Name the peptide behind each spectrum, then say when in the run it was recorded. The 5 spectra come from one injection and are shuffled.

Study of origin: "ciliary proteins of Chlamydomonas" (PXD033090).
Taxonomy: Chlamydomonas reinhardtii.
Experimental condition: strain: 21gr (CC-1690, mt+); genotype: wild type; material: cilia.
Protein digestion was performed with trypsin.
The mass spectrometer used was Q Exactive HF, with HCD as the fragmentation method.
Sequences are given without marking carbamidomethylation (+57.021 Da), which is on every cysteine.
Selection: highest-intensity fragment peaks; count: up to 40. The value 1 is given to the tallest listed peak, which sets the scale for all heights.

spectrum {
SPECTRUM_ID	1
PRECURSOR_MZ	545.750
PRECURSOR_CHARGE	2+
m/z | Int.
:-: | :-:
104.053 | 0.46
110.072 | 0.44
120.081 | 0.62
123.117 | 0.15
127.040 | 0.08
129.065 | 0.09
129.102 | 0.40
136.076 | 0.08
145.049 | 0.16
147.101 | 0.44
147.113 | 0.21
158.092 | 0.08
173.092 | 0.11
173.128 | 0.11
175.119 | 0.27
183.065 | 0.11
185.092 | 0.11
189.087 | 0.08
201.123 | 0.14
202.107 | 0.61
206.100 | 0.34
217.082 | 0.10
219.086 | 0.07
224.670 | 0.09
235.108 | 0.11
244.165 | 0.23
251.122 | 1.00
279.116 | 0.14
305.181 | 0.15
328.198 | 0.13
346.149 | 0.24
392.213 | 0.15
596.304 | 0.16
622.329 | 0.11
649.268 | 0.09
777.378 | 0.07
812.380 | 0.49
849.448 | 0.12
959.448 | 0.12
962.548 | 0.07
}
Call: MFSEGFSSAK, secure, 99%
Assigned peaks:
251.122  a2
120.081  imm(F)
812.380  y8
104.053  imm(M)
129.102  y1-H2O
147.113  y1
596.304  y6
392.213  y4
305.181  y3
201.123  y2-NH3
279.116  b2
959.448  y9
235.108  internal FS
217.082  internal SE
189.087  internal SE-CO
Eluted at 40.0 min

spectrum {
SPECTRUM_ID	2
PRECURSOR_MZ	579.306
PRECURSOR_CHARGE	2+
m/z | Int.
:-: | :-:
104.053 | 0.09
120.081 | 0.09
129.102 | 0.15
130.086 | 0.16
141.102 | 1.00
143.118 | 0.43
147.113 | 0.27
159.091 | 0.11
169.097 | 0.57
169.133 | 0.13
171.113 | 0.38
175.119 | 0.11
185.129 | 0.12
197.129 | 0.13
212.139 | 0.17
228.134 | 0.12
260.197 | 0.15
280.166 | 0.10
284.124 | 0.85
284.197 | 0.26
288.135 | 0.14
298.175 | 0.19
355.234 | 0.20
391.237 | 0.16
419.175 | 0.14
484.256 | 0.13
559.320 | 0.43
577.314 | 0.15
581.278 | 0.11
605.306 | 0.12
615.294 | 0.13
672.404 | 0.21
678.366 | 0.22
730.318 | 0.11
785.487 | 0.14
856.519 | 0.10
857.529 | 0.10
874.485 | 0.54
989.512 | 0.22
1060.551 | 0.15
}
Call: PADPVTWMIK, secure, 99%
Assigned peaks:
141.102  a2
284.124  b3
169.097  b2
874.485  y7
147.113  y1
678.366  y5
989.512  y8
298.175  internal PVT
391.237  y3
130.086  y1-NH3
577.314  y4
260.197  y2
129.102  y1-H2O
1060.551  y9
419.175  internal TWM
288.135  internal TW
484.256  internal PVTW
615.294  internal PVTWM
169.133  internal PV-CO
197.129  internal PV
159.091  imm(W)
280.166  internal PVT-H2O
104.053  imm(M)
Eluted at 108.3 min

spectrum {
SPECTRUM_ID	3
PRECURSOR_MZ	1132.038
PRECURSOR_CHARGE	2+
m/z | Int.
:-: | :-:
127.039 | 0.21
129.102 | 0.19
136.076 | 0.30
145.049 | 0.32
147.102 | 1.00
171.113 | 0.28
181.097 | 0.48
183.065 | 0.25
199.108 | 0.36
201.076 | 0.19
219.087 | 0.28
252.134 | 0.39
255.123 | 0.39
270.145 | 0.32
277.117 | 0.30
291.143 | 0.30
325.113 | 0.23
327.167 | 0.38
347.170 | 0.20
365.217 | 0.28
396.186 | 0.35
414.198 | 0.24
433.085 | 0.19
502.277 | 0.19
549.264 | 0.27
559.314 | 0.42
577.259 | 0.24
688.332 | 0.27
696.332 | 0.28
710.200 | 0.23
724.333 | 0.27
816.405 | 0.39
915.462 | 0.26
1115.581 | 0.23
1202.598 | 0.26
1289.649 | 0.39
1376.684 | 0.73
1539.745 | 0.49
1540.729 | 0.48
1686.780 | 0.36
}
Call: PTAGSYFYSSSSLVQEGHFAK, secure, 99%
Assigned peaks:
1376.684  y13
1539.745  y14
181.097  b2-H2O
816.405  y7
1289.649  y12
252.134  b3-H2O
327.167  b4
1686.780  y15
199.108  b2
396.186  b5-H2O
270.145  b3
136.076  imm(Y)
171.113  a2
365.217  y3
696.332  a7
688.332  y6
724.333  b7
549.264  a6
915.462  y8
1202.598  y11
577.259  b6
414.198  b5
1115.581  y10
129.102  y1-H2O
502.277  y4
Eluted at 107.3 min

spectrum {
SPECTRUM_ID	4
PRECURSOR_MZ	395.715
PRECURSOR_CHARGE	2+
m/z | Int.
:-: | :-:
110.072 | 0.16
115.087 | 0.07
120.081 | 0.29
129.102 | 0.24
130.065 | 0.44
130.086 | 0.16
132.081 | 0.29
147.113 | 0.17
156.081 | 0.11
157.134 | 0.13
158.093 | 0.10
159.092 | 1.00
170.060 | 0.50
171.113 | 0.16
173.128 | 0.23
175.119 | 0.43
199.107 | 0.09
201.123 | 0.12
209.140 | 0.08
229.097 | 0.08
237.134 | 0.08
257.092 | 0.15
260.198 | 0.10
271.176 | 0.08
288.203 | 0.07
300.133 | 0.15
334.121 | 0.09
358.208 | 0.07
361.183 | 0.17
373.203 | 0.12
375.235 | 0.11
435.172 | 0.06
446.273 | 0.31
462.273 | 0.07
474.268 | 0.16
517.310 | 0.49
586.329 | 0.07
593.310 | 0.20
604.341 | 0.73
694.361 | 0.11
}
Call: WSAASLR, secure, 99%
Assigned peaks:
159.092  imm(W)
604.341  y6
517.310  y5
175.119  y1
446.273  y4
173.128  internal SL-CO
201.123  internal SL
375.235  y3
158.093  y1-NH3
271.176  y2-NH3
288.203  y2
586.329  y6-H2O
358.208  y3-NH3
Eluted at 27.8 min

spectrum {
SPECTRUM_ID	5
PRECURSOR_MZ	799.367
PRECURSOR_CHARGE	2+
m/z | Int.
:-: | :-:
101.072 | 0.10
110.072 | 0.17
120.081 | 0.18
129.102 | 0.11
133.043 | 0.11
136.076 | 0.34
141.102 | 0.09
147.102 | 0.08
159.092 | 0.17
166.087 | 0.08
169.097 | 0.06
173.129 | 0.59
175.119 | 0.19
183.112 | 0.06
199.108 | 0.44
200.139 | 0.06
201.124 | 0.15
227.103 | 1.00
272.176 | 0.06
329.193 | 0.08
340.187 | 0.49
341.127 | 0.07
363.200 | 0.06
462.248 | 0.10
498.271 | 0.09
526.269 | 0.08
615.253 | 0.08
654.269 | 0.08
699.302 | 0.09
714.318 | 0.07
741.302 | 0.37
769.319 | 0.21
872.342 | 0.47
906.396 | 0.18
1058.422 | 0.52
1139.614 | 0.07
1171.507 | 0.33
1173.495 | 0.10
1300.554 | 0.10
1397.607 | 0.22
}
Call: TVPELWMSCMSTR, secure, 99%
Assigned peaks:
227.103  internal PE
173.129  a2
1058.422  y8
340.187  internal PEL
872.342  y7
199.108  internal PE-CO
741.302  y6
1171.507  y9
1397.607  y11
175.119  y1
159.092  imm(W)
201.124  b2
133.043  imm(C(cam))
1300.554  y10
699.302  y11^2
526.269  internal PELW
654.269  y5
363.200  y3
183.112  b2-H2O
Eluted at 111.6 min